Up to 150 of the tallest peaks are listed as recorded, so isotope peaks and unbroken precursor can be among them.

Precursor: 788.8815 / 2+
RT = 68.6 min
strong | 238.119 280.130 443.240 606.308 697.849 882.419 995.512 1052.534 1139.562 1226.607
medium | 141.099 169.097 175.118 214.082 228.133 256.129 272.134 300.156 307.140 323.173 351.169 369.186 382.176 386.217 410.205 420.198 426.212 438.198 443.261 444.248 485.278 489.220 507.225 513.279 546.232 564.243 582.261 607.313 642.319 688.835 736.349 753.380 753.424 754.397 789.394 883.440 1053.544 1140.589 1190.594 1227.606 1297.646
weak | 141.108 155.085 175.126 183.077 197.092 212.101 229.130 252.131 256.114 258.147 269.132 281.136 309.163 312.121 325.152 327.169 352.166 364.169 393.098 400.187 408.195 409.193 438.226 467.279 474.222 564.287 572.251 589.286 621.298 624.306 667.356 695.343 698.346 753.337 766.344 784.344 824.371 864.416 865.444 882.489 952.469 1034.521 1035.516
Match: (pyro)-QAPASSGIEFYGPNR [confident]
Molecular formula: C70H101N19O23; Precursor error: +10.6 ppm; Explained intensity: 78%; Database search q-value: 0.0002; Source protein: Chlorophyll a-b binding protein, chloroplastic (LhcII-1.3, Q93WL4); Order not fixed by the main ion series: Q1-A2, P13-N14
Annotation:
ion	m/z
a2	155.085
y1	175.118
b2	183.077
int. PAS-H2O	238.119
a3	252.131
int. PAS	256.129
int. SGI	258.147
y2-NH3	272.134
b3	280.130
b3 M+1	281.136
int. GIE	300.156
a4	323.173
int. APAS	327.169
b4	351.169
y3-NH3	369.186
y3	386.217
int. PASSG	400.187
a5	410.205
b5-H2O	420.198
y4-NH3	426.212
b5	438.198
y4	443.240
y4 M+1	444.248
b6-H2O	507.225
b7-H2O	564.243
b7	582.261
y5-NH3	589.286
y5	606.308
y5 M+1	607.313
y13-H2O++	688.835
b8	695.343
y13++	697.849
y13++ M+1	698.346
y6-NH3	736.349
y6	753.380
b9	824.371
y7-H2O	864.416
y7	882.419
y8	995.512
y9-H2O	1034.521
y9-NH3	1035.516
y9	1052.534
y9 M+1	1053.544
y10	1139.562
y11	1226.607
y11 M+1	1227.606
y12	1297.646

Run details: Sample source (organism): Chlamydomonas reinhardtii. The peptides result from digestion with trypsin. Source instrument: TripleTOF 5600.